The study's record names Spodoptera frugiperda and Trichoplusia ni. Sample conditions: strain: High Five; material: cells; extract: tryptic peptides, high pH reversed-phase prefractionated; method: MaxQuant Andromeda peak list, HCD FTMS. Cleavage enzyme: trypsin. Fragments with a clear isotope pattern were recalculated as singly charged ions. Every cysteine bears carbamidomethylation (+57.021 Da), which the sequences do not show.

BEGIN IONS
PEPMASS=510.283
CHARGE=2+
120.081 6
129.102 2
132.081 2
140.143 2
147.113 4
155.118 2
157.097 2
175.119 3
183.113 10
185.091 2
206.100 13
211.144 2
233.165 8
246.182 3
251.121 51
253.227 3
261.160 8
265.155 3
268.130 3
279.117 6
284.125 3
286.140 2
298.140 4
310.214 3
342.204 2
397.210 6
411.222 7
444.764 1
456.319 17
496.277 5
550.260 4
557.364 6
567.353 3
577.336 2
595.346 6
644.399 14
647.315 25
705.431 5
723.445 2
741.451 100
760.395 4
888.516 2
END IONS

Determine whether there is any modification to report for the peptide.
No reportable modification.

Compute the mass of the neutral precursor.
Mass (neutral) 1018.551 Da, computed as (m/z − 1.00728) × 2.

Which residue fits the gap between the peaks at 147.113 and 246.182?
A difference of 99.069 is observed; it matches valine (V), residue mass 99.068.

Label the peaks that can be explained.
y1 147.113, y2 246.182, y4 456.319, y5 557.364, y6 644.399, y7 741.451, y8 888.516, y8²⁺ 444.764, b2 279.117, y1-H2O 129.102, y7-H2O 723.445, a2 251.121, internal PS-CO 157.097, internal PS 185.091, internal PL 211.144, internal PST-H2O 268.130, internal PST 286.140, internal PLV 310.214, internal PSTPL 496.277, internal PSTPLV 595.346, imm F 120.081

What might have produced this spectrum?
MFPSTPLVK - very strong

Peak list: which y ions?
y1, y2, y4, y5, y6, y7 and y8.

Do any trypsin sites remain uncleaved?
No missed sites.

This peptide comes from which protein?
UTP--glucose-1-phosphate uridylyltransferase (LOC118277941, A0A9R0DH86, Spodoptera frugiperda), residues 435 to 443; number of other genes with the same peptide: 1.